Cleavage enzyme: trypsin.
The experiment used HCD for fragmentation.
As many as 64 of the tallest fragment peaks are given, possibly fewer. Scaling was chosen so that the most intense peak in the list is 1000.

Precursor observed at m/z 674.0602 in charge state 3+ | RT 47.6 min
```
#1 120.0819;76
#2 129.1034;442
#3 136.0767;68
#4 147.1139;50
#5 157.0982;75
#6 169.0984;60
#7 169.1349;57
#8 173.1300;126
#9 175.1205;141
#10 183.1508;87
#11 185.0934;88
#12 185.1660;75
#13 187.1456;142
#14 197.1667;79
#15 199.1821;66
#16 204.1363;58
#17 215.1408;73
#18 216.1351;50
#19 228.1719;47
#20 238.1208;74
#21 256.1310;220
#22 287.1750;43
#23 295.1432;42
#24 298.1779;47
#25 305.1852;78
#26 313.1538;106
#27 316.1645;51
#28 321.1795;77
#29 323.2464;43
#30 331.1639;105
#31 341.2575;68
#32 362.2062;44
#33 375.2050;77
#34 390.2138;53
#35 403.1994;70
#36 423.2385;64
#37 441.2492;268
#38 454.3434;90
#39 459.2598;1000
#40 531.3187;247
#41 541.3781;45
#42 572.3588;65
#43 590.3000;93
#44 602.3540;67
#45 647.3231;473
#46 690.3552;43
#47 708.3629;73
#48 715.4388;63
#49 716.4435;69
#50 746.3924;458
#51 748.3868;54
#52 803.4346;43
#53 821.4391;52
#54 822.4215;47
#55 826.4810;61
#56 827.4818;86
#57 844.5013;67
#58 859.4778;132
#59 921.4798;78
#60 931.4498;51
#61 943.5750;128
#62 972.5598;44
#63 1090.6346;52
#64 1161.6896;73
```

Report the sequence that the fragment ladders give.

Neutral mass 2019.159 Da (precursor m/z 674.0602, 3+).

y ions, from the C-terminus, starting at water plus a proton (19.018):
y1 147.1139: +128.0961 = K
y2 204.1363: +57.0224 = G
y3 305.1852: +101.0489 = T
y4 362.2062: +57.0210 = G
y5 459.2598: +97.0536 = P
y6 590.3000: +131.0402 = M
y7 647.3231: +57.0231 = G
y8 746.3924: +99.0693 = V
y9 859.4778: +113.0854 = L/I
y10 972.5598: +113.0820 = L/I
The last y ion falls 1047.61 short of MH+, which corresponds to an unassigned stretch

Series: b; read from: N-terminus; start: a proton (1.007):
b2 228.1719: +227.1646 = a gap that could be K + V
b3 341.2575: +113.0856 = L/I
b4 454.3434: +113.0859 = L/I
b5 541.3781: +87.0347 = S
b? 1161.6896: +620.3115 = an unassigned stretch

The complement of y 972.5598 lies 507.24 from b 541.3781: an unassigned stretch

So far the sequence reads [227.1646 Da]LLS[507.24 Da]LLVGMPGTGK, with masses in place of the unread parts. Read L as L or I.

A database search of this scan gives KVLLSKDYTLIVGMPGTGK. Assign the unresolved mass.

KV accounts for the 227.1646 gap (calc. 227.163).
KDYT accounts for the 507.24 gap (calc. 507.233).
Whole peptide: calculated 2019.144 Da, measured 2019.159.

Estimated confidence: 0.99
Peaks accounted for: y1 147.1139, y2 204.1363, y3 305.1852, y4 362.2062, y5 459.2598, y6 590.3000, y7 647.3231, y8 746.3924, y9 859.4778, y10 972.5598, b2 228.1719, b3 341.2575, b4 454.3434, b5 541.3781, b10 1161.6896, y1-H2O 129.1034, y3-H2O 287.1750, y5-H2O 441.2492, b3-H2O 323.2464, int VG 157.0982, int TL-CO 187.1456, int TL 215.1408, int SK 216.1351, int PGT-H2O 238.1208, int PGT 256.1310, int PGTG 313.1538, int SKD 331.1639, Imm-Y 136.0767